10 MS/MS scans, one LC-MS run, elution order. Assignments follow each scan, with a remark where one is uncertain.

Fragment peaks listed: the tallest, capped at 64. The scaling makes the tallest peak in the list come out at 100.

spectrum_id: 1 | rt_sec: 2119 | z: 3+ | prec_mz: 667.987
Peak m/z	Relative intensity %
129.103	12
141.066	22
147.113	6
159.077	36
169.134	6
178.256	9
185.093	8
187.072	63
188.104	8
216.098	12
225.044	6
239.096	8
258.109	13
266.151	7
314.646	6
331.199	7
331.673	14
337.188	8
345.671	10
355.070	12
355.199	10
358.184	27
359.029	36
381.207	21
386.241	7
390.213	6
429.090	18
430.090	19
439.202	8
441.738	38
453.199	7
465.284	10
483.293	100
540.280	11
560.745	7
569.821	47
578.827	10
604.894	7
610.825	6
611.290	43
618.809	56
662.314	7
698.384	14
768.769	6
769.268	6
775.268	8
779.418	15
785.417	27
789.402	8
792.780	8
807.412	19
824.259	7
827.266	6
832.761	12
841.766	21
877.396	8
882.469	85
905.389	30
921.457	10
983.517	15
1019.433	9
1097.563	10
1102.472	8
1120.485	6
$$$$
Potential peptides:
* NSRPSS[Phospho]PVNTPSSQPPAAK: fair, 75%
* NSRPS[Phospho]SPVNTPSSQPPAAK: speculative, 25%
Peak identities for the leading candidate: 129.103 -> y(1)-18, 147.113 -> y(1), 185.093 -> internal PS, 188.104 -> internal NT-28, 216.098 -> internal NT, 266.151 -> internal PPA, 337.188 -> internal PPAA, 358.184 -> b(3), 386.241 -> y(4), 441.738 -> y(9)^2, 453.199 -> b(8)^2, 483.293 -> y(5), 540.280 -> y(11)-18^2, 560.745 -> b(10)^2, 611.290 -> b(6)-98, 662.314 -> precursor-17^3, 698.384 -> y(7), 785.417 -> y(8), 807.412 -> b(8)-98, 877.396 -> a(8), 882.469 -> y(9), 905.389 -> b(8), 921.457 -> b(9)-98, 983.517 -> y(10), 1019.433 -> b(9), 1097.563 -> y(11), 1102.472 -> b(10)-18, 1120.485 -> b(10)

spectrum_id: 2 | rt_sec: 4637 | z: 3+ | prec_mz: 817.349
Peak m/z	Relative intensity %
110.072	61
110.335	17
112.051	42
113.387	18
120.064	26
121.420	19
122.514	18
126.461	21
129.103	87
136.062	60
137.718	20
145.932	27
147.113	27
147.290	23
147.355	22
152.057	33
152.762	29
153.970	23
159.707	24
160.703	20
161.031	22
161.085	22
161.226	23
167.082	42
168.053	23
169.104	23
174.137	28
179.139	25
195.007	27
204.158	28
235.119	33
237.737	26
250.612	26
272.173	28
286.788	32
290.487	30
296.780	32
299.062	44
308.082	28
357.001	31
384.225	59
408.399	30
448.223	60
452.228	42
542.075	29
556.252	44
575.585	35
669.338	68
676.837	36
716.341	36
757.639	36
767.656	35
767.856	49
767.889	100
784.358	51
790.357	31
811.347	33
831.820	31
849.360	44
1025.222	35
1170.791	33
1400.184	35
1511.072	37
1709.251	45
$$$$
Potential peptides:
* DGVHFLPHASSSAQS[Phospho]PC[Carbamidomethyl]GSPGM[Oxidation]K: fair, 80%
Peak identities: 110.072 -> imm. H, 129.103 -> y(1)-18, 147.113 -> y(1), 384.225 -> y(4)-64, 448.223 -> y(4), 452.228 -> b(8)^2, 556.252 -> b(5), 669.338 -> b(6), 811.347 -> precursor-18^3, 849.360 -> y(8)

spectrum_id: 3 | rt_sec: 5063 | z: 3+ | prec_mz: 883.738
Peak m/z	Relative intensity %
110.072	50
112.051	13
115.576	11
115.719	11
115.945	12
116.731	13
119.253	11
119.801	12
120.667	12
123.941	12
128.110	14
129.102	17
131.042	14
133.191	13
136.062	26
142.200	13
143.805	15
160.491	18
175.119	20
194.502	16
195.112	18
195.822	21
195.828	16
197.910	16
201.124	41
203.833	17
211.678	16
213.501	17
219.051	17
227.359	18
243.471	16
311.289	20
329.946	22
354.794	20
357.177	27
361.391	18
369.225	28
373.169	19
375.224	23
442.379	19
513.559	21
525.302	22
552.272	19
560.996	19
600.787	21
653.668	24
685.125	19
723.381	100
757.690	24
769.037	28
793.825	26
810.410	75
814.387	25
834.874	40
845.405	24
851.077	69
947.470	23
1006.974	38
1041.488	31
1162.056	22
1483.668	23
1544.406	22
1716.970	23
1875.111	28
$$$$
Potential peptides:
* VEQLS[Phospho]SGLEHDNLEAHSPEQPPR: good, 85%
Formula: C108H170N33O43P
Intensity explained: 35%
Backbone bonds with an ion: 7 of 22
Residues the ladder does not order: V1-Q3, L4-S5, S6-A15, P18-Q20
Peak identities: 110.072 -> imm. H, 175.119 -> y(1), 201.124 -> a(2), 357.177 -> b(3), 369.225 -> y(3), 723.381 -> y(6), 810.410 -> y(7), 851.077 -> precursor-98^3, 947.470 -> y(8), 1006.974 -> y(18)^2, 1041.488 -> y(19)-98^2, 1162.056 -> y(21)-98^2

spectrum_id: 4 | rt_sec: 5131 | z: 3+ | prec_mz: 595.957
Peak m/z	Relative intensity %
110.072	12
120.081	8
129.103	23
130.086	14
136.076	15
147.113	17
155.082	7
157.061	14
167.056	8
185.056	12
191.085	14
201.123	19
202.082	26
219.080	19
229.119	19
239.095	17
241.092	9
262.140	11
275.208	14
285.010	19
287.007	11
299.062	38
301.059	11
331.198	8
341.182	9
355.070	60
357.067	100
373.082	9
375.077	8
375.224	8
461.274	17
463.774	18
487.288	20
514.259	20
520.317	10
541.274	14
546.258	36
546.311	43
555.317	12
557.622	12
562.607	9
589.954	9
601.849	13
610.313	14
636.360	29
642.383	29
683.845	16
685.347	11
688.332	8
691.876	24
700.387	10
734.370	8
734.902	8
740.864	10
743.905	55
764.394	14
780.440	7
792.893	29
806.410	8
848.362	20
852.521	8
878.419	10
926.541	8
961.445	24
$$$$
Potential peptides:
* SNSQS[Phospho]YIGRPIQLDK: firm, 99%
Formula: C73H121N22O28P
Intensity explained: 29%
Backbone bonds with an ion: 8 of 14
Residues the ladder does not order: S1-N2, S3-Q4, G8-Q12
Peak identities: 129.103 -> y(1)-18, 130.086 -> y(1)-17, 136.076 -> imm. Y, 147.113 -> y(1), 185.056 -> b(2)-17, 202.082 -> b(2), 262.140 -> y(2), 375.224 -> y(3), 463.774 -> y(8)^2, 520.317 -> y(9)^2, 589.954 -> precursor-18^3, 601.849 -> y(10)^2, 636.360 -> y(11)-98^2, 685.347 -> y(11)^2, 700.387 -> y(12)-98^2, 740.864 -> y(12)-17^2, 743.905 -> y(13)-98^2, 792.893 -> y(13)^2, 926.541 -> y(8)

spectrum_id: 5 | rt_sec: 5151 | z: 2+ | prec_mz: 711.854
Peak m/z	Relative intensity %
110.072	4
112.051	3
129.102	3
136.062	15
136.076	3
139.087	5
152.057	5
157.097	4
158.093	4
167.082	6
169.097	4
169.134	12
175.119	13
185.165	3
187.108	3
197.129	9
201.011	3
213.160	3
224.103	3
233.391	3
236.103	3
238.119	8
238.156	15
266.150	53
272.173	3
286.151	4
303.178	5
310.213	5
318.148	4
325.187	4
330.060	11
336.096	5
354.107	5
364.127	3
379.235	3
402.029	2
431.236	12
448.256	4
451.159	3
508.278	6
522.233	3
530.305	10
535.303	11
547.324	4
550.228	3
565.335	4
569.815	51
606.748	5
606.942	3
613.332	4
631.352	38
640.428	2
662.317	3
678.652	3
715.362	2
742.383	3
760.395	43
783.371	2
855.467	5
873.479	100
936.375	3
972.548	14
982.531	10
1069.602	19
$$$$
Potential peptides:
* VSS[Phospho]PVLETVQQR: firm, 99%
Formula: C57H100N17O23P
Intensity explained: 66%
Backbone bonds with an ion: 11 of 11
Residues the ladder does not order: none
Peak identities: 158.093 -> y(1)-17, 169.097 -> b(2)-18, 169.134 -> internal PV-28, 175.119 -> y(1), 185.165 -> internal VL-28, 187.108 -> b(2), 197.129 -> internal PV, 213.160 -> internal VL, 286.151 -> y(2)-17, 303.178 -> y(2), 310.213 -> internal PVL, 336.096 -> b(3)-18, 354.107 -> b(3), 364.127 -> internal S[Phospho]PV, 431.236 -> y(3), 451.159 -> b(4), 522.233 -> a(5), 530.305 -> y(4), 535.303 -> y(9)^2, 550.228 -> b(5), 565.335 -> b(6)-98, 569.815 -> y(10)-98^2, 631.352 -> y(5), 662.317 -> y(11)^2, 742.383 -> y(6)-18, 760.395 -> y(6), 855.467 -> y(7)-18, 873.479 -> y(7), 972.548 -> y(8), 1069.602 -> y(9)

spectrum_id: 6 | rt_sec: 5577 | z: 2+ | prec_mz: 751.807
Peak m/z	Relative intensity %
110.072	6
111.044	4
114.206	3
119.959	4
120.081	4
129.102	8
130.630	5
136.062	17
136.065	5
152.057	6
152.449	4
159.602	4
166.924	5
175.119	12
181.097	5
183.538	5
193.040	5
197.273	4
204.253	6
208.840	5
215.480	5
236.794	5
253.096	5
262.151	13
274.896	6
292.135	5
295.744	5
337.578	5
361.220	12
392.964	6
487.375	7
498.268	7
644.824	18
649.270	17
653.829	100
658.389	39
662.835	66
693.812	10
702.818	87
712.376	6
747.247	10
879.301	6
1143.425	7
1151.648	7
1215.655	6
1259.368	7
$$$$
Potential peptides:
* [Gln->pyro-Glu]-QGS[Phospho]GRES[Phospho]PSLVSR: good, 90%
Formula: C54H93N19O27P2
Intensity explained: 29%
Backbone bonds with an ion: 4 of 12
Residues the ladder does not order: Q1-S7, P8-L10
Peak identities: 175.119 -> y(1), 262.151 -> y(2), 361.220 -> y(3), 658.389 -> y(6), 702.818 -> precursor-98^2, 747.247 -> b(7)-98

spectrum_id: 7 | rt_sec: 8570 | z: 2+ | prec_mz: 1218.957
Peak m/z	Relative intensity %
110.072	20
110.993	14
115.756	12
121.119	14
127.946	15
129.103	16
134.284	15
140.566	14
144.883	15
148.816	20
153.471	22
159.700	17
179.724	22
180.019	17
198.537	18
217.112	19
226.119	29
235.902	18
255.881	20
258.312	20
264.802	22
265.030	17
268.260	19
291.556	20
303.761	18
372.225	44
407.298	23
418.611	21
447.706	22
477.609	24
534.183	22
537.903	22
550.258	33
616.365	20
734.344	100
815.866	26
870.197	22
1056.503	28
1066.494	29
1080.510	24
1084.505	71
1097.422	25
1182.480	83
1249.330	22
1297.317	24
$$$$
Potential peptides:
* GSDYS[Phospho]WSYQTPPSS[Phospho]PSSSNSR: speculative, 20%
* GSDYSWS[Phospho]YQTPPSS[Phospho]PSSSNSR: speculative, 10%
* GS[Phospho]DYSWSYQTPPSS[Phospho]PSSSNSR: speculative, 10%
* GSDYSWSYQT[Phospho]PPSS[Phospho]PSSSNSR: speculative, 5%
Peak identities for the leading candidate: 550.258 -> y(5), 734.344 -> y(7), 1084.505 -> y(11)-98, 1182.480 -> y(11)

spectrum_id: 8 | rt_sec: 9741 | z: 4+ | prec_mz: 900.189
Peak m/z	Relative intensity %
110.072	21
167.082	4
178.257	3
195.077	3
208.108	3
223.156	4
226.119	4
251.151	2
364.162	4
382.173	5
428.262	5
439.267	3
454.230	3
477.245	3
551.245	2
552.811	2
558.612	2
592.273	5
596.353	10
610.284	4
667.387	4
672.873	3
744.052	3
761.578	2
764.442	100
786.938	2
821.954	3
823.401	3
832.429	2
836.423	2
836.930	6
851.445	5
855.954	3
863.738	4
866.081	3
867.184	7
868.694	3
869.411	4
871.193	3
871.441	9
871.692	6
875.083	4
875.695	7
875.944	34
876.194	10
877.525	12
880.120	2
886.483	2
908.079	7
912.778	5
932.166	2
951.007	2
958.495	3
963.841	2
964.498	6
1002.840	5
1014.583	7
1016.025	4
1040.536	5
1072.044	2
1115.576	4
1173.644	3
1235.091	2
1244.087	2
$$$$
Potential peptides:
* SS[Phospho]PQLDPLRKS[Phospho]PTMEQAVQTASAHLPAPAPVGR: tentative, 40%
* S[Phospho]SPQLDPLRKS[Phospho]PTMEQAVQTASAHLPAPAPVGR: speculative, 35%
* SS[Phospho]PQLDPLRKSPT[Phospho]MEQAVQTASAHLPAPAPVGR: speculative, 5%
Peak identities for the leading candidate: 110.072 -> imm. H, 223.156 -> internal HL-28, 226.119 -> internal PQ, 251.151 -> internal HL, 382.173 -> b(4)-98, 428.262 -> y(4), 439.267 -> y(9)^2, 454.230 -> internal PQLD, 552.811 -> b(10)-98^2, 596.353 -> y(6), 610.284 -> b(6)-98, 667.387 -> y(7), 672.873 -> y(14)^2, 764.442 -> y(8), 821.954 -> y(17)^2, 875.695 -> precursor-98^4, 877.525 -> y(9), 1014.583 -> y(10), 1016.025 -> y(20)^2

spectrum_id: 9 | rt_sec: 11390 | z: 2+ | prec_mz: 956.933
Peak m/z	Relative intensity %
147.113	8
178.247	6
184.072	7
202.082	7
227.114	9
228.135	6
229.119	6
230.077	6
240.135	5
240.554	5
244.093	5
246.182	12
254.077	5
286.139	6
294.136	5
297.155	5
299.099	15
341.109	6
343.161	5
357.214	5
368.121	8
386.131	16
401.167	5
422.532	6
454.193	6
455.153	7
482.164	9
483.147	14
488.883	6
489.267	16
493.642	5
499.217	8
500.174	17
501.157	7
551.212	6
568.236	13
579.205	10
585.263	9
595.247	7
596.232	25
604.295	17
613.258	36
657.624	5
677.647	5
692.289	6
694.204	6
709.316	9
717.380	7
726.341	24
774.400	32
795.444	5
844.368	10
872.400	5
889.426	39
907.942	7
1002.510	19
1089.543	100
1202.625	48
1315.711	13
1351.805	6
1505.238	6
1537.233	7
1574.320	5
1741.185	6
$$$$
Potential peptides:
* NSDS[Phospho]NLLSLDGLDNEVK: fair, 70%
* NS[Phospho]DSNLLSLDGLDNEVK: speculative, 30%
Peak identities for the leading candidate: 147.113 -> y(1), 184.072 -> b(2)-18, 202.082 -> b(2), 228.135 -> internal NL, 229.119 -> internal LD, 230.077 -> internal DN, 244.093 -> internal NE, 246.182 -> y(2), 286.139 -> internal LDG, 299.099 -> b(3)-18, 343.161 -> internal LDN, 357.214 -> y(3)-18, 386.131 -> b(4)-98, 401.167 -> internal DGLD, 489.267 -> y(4), 500.174 -> b(5)-98, 604.295 -> y(5), 613.258 -> b(6)-98, 694.204 -> b(6)-17, 717.380 -> y(6), 726.341 -> b(7)-98, 774.400 -> y(7), 872.400 -> y(8)-17, 889.426 -> y(8), 907.942 -> precursor-98^2, 1002.510 -> y(9), 1089.543 -> y(10), 1202.625 -> y(11), 1315.711 -> y(12)

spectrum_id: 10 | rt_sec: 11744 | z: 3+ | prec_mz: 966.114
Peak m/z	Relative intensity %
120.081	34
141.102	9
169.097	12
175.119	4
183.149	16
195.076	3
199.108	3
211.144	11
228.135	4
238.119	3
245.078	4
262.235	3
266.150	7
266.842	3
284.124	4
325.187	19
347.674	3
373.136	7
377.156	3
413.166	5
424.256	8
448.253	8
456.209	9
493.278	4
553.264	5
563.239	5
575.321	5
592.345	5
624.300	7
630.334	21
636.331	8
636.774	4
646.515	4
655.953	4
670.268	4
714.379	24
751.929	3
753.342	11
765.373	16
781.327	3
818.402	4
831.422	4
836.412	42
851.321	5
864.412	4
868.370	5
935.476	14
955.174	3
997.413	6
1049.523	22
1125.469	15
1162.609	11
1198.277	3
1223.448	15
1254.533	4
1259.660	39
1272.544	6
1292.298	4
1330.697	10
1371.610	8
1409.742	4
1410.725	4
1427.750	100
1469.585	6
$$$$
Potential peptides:
* LSDAS[Phospho]PAEDEQFVPAPLNVAETSSSVR: good, 85%
* LS[Phospho]DASPAEDEQFVPAPLNVAETSSSVR: speculative, 15%
Formula: C120H191N32O49P
Intensity explained: 88%
Backbone bonds with an ion: 13 of 26
Residues the ladder does not order: L1-E8, D9-Q11, F12-V13, T22-S23, S24-V26
Peak identities for the leading candidate: 120.081 -> imm. F, 141.102 -> internal PA-28, 169.097 -> internal PA, 175.119 -> y(1), 183.149 -> internal PL-28, 211.144 -> internal PL, 228.135 -> internal LN, 245.078 -> internal ED, 266.150 -> internal PAP, 325.187 -> internal PLN, 373.136 -> internal DEQ, 413.166 -> internal PAED, 424.256 -> internal PLNV, 448.253 -> y(4), 456.209 -> b(5)-98, 493.278 -> internal PAPLN, 553.264 -> b(6)-98, 592.345 -> internal PAPLNV, 624.300 -> b(7)-98, 630.334 -> y(12)^2, 636.331 -> y(6), 670.268 -> internal PAEDEQ, 714.379 -> y(14)^2, 753.342 -> b(8)-98, 765.373 -> y(7), 818.402 -> y(8)-18, 836.412 -> y(8), 851.321 -> b(8), 868.370 -> b(9)-98, 935.476 -> y(9), 997.413 -> b(10)-98, 1049.523 -> y(10), 1125.469 -> b(11)-98, 1162.609 -> y(11), 1223.448 -> b(11), 1259.660 -> y(12), 1272.544 -> b(12)-98, 1330.697 -> y(13), 1371.610 -> b(13)-98, 1409.742 -> y(14)-18, 1410.725 -> y(14)-17, 1427.750 -> y(14), 1469.585 -> b(13)

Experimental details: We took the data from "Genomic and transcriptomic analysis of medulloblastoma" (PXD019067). Species of origin: Mus musculus. Conditions of this sample: material: cerebellar neural progenitor cells (primary culture); extract: phosphopeptides. Proteolysis: trypsin. The instrument was LTQ Orbitrap Elite.